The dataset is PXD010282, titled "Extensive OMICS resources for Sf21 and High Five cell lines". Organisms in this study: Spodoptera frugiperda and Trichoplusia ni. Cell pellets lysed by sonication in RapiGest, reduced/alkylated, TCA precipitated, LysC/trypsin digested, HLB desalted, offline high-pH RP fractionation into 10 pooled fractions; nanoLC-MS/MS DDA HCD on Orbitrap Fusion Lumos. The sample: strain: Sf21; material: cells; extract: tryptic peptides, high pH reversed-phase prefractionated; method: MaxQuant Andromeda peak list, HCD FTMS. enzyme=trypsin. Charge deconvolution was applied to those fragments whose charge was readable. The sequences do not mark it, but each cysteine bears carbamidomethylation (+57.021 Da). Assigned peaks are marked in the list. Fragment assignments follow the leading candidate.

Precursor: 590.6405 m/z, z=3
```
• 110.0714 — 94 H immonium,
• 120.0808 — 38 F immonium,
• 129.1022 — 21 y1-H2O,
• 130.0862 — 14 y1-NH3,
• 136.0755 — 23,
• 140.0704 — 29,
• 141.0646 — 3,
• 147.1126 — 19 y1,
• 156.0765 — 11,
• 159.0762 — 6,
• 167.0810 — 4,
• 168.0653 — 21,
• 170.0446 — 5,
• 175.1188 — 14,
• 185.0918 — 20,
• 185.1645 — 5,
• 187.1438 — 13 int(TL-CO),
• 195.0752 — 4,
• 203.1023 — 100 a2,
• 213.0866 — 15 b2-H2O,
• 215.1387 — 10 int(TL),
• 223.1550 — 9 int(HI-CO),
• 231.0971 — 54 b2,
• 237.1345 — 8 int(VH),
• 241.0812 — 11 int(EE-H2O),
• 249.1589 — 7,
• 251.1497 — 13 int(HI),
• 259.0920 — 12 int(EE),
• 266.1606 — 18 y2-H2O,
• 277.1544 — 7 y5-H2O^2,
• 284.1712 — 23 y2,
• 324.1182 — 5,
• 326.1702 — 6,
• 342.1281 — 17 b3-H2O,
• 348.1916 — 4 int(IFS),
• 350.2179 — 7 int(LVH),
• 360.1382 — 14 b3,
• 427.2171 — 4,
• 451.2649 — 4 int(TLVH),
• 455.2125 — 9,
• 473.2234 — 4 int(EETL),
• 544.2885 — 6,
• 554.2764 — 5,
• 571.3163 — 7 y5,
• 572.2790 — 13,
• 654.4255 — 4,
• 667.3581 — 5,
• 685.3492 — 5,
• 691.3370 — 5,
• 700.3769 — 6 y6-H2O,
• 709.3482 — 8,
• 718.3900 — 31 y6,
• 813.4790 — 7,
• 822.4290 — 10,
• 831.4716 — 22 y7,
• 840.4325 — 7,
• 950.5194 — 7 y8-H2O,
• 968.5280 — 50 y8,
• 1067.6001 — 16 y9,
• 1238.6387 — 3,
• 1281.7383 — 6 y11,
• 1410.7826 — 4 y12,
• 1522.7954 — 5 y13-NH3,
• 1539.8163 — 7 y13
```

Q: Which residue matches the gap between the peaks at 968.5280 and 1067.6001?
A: The gap equals 99.0721 and corresponds to valine (V), which has a residue mass of 99.0684.

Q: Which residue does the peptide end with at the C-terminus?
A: Residue: lysine (K).

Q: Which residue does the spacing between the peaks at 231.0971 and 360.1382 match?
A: The separation is 129.0411, consistent with glutamate (E) at residue mass 129.0426.

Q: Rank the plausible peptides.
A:
1. TEEETLVHIFSSLHK	99%

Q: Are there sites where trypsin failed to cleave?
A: None were missed.

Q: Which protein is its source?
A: Uncharacterized protein LOC118270264 (LOC118270264, A0A9R0D6B1, Spodoptera frugiperda), residues 42 to 56 (shared; other genes: 1).